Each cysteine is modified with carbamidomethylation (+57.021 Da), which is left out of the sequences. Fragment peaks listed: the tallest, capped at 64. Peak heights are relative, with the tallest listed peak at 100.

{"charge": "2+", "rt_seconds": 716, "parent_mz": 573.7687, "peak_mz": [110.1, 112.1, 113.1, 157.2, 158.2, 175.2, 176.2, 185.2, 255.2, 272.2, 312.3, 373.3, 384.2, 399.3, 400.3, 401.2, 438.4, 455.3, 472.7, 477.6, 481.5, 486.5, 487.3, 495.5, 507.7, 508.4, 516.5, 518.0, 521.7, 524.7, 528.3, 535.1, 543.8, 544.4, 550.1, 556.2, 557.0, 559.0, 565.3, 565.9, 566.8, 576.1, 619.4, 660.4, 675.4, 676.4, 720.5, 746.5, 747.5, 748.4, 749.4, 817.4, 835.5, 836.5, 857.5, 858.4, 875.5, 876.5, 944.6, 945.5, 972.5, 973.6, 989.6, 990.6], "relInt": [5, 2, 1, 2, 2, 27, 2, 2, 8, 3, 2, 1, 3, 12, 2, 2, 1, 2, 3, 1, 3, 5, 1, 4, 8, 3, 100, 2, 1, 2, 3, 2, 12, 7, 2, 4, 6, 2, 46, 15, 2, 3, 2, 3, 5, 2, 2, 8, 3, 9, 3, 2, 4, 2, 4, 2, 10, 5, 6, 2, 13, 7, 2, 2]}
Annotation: 175.2 -> y_1 +R; 312.3 -> y_2 +H; 399.3 -> y_3 +S; 528.3 -> y_4 +E; 675.4 -> y_5 +F; 746.5 -> y_6 +A; 875.5 -> y_7 +E; 516.5 -> y_8^2+ +R; 272.2 -> b_2 +DR; 401.2 -> b_3 +E; 619.4 -> b_5 +AF; 748.4 -> b_6 +E; 835.5 -> b_7 +S; 972.5 -> b_8 +H; 157.2 -> y_1-H2O; 857.5 -> y_7-H2O; 255.2 -> b_2-NH3; 384.2 -> b_3-NH3; 720.5 -> a_6; 944.6 -> a_8; 565.3 -> p-H2O^2+; 110.1 -> H immonium; 400.3 -> y_3 M+1; 676.4 -> y_5 M+1; 747.5 -> y_6 M+1; 749.4 -> b_6 M+1; 836.5 -> b_7 M+1; 876.5 -> y_7 M+1; 973.6 -> b_8 M+1
Candidate peptides:
1. DREAFESHR (prob. 99%)
Molecular formula: C47H71N17O17
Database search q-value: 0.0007
Protein's organism: Toxoplasma gondii
Measured neutral mass: 1145.523 Da
Stretches of unproven order: none

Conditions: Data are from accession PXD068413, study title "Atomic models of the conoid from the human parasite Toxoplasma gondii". Origin (species): Toxoplasma gondii. Digested with trypsin. Mass spectrometer used: Orbitrap Eclipse. Fragments were measured at unit resolution, so match them within 0.5 m/z.